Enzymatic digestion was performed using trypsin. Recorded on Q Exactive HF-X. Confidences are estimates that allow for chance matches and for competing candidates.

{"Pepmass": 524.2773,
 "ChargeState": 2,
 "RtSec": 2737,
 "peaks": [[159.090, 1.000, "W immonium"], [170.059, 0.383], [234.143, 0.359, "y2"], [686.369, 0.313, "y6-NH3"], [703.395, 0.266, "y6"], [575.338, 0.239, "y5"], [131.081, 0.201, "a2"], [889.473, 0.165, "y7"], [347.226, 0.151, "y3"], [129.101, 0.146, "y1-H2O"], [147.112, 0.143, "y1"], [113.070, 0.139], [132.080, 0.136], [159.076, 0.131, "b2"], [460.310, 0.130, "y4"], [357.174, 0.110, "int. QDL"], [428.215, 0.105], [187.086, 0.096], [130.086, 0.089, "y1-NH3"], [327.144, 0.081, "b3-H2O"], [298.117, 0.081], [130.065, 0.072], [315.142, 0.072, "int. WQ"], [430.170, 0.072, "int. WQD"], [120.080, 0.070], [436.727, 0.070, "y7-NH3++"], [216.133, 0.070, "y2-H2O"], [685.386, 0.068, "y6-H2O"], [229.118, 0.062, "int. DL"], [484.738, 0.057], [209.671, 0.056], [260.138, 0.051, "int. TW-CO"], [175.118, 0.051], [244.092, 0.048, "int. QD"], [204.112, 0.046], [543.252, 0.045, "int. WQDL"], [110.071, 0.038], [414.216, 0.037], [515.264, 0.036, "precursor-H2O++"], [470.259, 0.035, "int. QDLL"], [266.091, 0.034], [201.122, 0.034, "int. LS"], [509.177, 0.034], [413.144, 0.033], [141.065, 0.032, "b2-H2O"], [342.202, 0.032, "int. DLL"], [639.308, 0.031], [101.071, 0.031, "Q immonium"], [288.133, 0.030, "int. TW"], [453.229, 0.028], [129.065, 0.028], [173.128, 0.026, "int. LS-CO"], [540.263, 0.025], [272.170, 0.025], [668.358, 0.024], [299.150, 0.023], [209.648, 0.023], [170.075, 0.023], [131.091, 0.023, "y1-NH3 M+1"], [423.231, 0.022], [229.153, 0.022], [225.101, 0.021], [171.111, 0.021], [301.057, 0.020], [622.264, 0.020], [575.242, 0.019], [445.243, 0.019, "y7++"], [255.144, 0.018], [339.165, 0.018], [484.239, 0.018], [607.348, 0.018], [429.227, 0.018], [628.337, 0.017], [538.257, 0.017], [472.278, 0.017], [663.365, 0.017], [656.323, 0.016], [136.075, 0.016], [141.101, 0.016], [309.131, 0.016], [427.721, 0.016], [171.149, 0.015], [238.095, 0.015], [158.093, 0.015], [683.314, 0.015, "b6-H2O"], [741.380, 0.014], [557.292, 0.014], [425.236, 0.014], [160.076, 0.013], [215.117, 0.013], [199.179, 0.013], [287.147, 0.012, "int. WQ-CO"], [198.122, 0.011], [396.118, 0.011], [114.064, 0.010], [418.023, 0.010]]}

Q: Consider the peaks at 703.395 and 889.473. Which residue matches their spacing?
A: Measured gap 186.078 versus residue mass 186.079: a match to tryptophan (W).

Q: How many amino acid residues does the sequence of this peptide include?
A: It contains 9 residues.

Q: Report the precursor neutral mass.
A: Take the m/z, subtract 1.00728, multiply what remains by 2, and you get 1046.540 Da.

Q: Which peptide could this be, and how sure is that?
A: GTWQDLLSK
Estimated confidence: 0.99
Next best: none in contention

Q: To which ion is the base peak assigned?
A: The ion observed at m/z 159.090 is W immonium. It represents the immonium ion of tryptophan.

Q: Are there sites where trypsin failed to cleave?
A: Missed sites: 0.

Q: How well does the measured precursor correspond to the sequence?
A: The calculated value is m/z 524.2771, and the resulting error is +0.4 ppm.

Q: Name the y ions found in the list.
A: y1, y2, y3, y4, y5, y6 and y7.